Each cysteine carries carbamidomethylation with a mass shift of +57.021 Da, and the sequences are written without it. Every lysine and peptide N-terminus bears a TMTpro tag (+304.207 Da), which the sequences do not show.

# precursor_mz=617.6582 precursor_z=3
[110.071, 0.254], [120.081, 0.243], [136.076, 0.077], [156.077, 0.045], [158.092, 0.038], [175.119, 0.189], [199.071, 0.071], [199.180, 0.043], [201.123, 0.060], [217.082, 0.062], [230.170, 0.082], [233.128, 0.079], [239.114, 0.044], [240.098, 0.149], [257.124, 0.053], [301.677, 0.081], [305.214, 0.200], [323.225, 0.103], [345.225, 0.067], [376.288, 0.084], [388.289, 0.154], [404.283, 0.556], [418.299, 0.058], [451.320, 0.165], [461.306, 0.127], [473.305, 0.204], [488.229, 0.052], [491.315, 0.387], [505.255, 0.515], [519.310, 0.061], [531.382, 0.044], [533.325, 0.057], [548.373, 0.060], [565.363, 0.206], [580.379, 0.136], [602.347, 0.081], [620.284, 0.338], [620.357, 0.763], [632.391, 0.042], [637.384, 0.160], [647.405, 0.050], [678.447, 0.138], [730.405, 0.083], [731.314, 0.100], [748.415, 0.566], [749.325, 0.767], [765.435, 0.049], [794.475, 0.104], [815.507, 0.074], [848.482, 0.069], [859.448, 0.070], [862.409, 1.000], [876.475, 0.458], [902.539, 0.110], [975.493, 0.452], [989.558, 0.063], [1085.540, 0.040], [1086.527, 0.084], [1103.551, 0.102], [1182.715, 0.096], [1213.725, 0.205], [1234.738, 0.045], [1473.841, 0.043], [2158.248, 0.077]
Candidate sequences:
- VSEQQLLEDCGIR (99%)
PTMs: only the fixed ones; Chemical formula: C71[13C]7H132N20[15N]2O27S; Share of listed intensity explained: 68%; Cleavages seen: 11 of 12; Taxon: Rattus norvegicus; Neutral mass: 1849.953 Da; Residues the ladder does not order: G11-I12
Assignments: 175.119 [y1 +R]; 345.225 [y3 +GI]; 505.255 [y4 +C]; 620.284 [y5 +D]; 749.325 [y6 +E]; 862.409 [y7 +L]; 975.493 [y8 +L]; 1103.551 [y9 +Q]; 404.283 [b1 +V]; 491.315 [b2 +S]; 620.357 [b3 +E]; 748.415 [b4 +Q]; 876.475 [b5 +Q]; 989.558 [b6 +L]; 158.092 [y1-NH3]; 488.229 [y4-NH3]; 731.314 [y6-H2O]; 1085.540 [y9-H2O]; 1086.527 [y9-NH3]; 473.305 [b2-H2O]; 602.347 [b3-H2O]; 730.405 [b4-H2O]; 859.448 [b5-NH3]; 376.288 [a1]; 848.482 [a5]; 199.071 [int SE-H2O]; 217.082 [int SE]; 257.124 [int QQ]; 305.214 [intact tag]

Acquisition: The biological material was derived from Rattus norvegicus. Experimental condition: material: hippocampus; time: young adult (8 weeks old at start); tmt mix: ethanol gavage and water gavage rats; fraction: 14. The digestion used trypsin. The instrument was Q Exactive HF.